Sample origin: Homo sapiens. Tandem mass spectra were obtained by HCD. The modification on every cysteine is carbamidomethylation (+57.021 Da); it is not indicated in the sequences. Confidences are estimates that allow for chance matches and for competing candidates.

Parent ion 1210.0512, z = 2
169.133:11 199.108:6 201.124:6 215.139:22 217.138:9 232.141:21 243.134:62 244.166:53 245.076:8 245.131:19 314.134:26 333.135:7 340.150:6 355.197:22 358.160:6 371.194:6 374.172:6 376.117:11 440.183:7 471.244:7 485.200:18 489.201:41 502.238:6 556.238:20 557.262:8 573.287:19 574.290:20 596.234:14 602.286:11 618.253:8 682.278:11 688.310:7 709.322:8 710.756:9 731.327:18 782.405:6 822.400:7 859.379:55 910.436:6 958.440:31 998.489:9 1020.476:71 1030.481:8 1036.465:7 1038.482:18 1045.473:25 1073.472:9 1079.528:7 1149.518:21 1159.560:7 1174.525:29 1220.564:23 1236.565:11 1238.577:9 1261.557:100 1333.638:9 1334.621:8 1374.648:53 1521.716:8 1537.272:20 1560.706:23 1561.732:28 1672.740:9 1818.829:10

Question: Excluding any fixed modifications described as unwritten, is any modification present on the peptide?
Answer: No, none to report.

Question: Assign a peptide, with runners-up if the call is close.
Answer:
1) LMEDIEQWLSTDVGNDAEEPK [0.99]

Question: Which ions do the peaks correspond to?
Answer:
| m/z | ion |
|---|---|
| 201.124 | LS internal |
| 215.139 | IE-CO internal |
| 217.138 | a2 |
| 243.134 | IE internal |
| 244.166 | y2 |
| 245.076 | ED internal |
| 245.131 | b2 |
| 340.150 | EDI-H2O internal |
| 355.197 | y3-H2O |
| 358.160 | EDI internal |
| 371.194 | IEQ internal |
| 374.172 | b3 |
| 376.117 | MED internal |
| 489.201 | b4 |
| 573.287 | y5 |
| 574.290 | a5 |
| 602.286 | b5 |
| 688.310 | y6 |
| 731.327 | b6 |
| 859.379 | b7 |
| 958.440 | y9 |
| 1045.473 | b8 |
| 1073.472 | y10 |
| 1174.525 | y11 |
| 1261.557 | y12 |
| 1374.648 | y13 |
| 1560.706 | b13 |